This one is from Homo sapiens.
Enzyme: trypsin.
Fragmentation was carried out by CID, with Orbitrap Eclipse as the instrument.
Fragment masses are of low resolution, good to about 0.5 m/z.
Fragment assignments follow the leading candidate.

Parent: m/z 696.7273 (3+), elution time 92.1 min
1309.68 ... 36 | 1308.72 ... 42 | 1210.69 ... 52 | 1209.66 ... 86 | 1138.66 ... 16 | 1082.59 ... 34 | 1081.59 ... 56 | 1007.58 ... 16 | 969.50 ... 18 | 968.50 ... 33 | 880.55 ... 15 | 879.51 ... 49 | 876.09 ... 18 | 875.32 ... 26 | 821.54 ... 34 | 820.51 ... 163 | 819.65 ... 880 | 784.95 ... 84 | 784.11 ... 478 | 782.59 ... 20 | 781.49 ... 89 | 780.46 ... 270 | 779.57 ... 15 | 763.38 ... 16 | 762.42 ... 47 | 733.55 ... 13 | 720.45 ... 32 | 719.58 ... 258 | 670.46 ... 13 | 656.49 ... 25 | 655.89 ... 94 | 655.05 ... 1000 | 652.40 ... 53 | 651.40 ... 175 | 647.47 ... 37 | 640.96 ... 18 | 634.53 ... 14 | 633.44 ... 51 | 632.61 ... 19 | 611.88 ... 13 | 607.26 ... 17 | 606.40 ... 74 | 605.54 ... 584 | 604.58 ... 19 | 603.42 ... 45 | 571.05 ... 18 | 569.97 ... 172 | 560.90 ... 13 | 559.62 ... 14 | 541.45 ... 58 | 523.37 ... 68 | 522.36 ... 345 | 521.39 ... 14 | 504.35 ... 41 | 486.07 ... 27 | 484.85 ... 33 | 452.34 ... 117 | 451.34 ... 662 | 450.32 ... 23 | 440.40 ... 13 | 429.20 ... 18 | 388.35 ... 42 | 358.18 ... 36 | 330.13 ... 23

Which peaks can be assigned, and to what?
y1 +K(tmtpro) 451.34
y2 +A 522.36
y3 +E 651.40
y4 +E 780.46
y5 +V 879.51
y7 +GA 1007.58
b3 +(tmtpro)-QAV 603.42
b6 +SMF 968.50
b7 +L 1081.59
b7++ 541.45
b8 +G 1138.66
b8++ 569.97
b9 +A 1209.66
b9++ 605.54
b10 +V 1308.72
b10++ 655.05
b11++ +E 719.58
b12++ +E 784.11
b13++ +A 819.65
y3-H2O 633.44
y4-H2O 762.42
y1 13C 452.34
y2 13C 523.37
b3 13C 604.58
y3-H2O 13C 634.53
y3 13C 652.40
y4-H2O 13C 763.38
y4 13C 781.49
y5 13C 880.55
b6 13C 969.50
b7 13C 1082.59
b9 13C 1210.69
b10 13C 1309.68

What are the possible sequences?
{"(tmtpro)-QAVSMFLGAVEEAK(tmtpro)": 0.99}

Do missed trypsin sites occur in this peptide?
No.

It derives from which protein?
Alpha-aminoadipic semialdehyde dehydrogenase (ALDH7A1, P49419), residues 376 to 389.

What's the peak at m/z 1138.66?
Ion b8 is the peak at m/z 1138.66: the first 8 residues (QAVSMFLG), charge 1+.

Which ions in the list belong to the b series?
b3, b6, b7, b8, b9, b10, b11, b12 and b13.